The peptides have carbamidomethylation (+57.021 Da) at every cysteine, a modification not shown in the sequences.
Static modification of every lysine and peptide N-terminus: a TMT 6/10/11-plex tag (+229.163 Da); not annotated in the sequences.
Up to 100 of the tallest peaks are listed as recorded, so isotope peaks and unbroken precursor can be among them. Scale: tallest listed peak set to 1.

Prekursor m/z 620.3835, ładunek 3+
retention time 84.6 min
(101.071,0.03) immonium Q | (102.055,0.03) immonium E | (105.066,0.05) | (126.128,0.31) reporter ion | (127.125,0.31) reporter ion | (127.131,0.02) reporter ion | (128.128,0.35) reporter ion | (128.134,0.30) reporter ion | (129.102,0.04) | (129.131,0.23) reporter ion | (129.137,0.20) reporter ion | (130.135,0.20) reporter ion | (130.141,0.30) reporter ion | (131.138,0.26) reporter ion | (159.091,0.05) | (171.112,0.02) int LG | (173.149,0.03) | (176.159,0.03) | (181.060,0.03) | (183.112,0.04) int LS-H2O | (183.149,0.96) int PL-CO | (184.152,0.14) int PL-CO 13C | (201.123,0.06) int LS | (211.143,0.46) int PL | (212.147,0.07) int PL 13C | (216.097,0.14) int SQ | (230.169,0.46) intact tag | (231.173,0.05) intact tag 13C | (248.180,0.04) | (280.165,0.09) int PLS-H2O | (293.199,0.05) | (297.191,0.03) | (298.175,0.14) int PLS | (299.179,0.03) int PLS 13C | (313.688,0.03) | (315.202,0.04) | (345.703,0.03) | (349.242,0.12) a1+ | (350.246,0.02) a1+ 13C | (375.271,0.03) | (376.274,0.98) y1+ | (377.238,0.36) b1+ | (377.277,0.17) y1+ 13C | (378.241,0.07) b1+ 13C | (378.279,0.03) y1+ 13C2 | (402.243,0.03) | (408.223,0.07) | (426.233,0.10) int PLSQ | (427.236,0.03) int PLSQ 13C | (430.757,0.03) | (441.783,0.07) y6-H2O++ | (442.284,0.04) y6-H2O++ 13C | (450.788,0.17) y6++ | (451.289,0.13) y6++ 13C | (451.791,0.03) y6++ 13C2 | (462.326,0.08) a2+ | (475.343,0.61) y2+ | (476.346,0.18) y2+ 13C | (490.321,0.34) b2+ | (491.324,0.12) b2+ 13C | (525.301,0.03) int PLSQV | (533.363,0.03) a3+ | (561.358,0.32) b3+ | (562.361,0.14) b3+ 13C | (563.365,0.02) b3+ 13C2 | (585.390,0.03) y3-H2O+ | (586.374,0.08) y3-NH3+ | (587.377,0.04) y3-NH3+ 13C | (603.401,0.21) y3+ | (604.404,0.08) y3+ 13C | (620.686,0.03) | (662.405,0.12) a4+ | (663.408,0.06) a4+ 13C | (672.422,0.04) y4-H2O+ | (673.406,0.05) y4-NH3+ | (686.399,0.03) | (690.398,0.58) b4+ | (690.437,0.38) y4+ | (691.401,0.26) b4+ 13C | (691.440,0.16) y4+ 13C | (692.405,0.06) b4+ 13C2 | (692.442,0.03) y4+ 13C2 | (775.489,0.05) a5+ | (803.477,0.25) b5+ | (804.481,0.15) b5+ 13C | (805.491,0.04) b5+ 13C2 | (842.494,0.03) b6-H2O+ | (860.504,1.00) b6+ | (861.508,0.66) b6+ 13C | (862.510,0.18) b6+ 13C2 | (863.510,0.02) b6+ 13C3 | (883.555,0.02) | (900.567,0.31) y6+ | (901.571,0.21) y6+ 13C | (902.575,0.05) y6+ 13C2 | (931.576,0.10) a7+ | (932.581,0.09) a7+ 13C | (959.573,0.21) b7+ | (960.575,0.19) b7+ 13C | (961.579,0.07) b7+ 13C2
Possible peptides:
* FIAELGVPLSQVK (prob. 99%)
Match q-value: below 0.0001; Taxon: Mus musculus; Neutral mass: 1858.129 Da

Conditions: The sample comes from Mus musculus. Affinity purification of biotin-tagged PI3K p110δ from primary mouse CD4+ T cells, compared with control purifications from BirA-only mice, identifies the p110δ interactome. Purifications from unstimulated and TCR-stimulated cells were compared, and the interactome of naïve CD4+ T cells was compared with that of IL-2-expanded T cell blasts. Three independent experiments were TMT10plex-labelled and pooled. The sample: material: CD4+ T cell blasts; extract: streptavidin affinity purification; mixed: p110δ-AviTag vs control pull-down, unstimulated vs TCR-stimulated. Enzyme: trypsin. Instrument: Q Exactive Plus, HCD.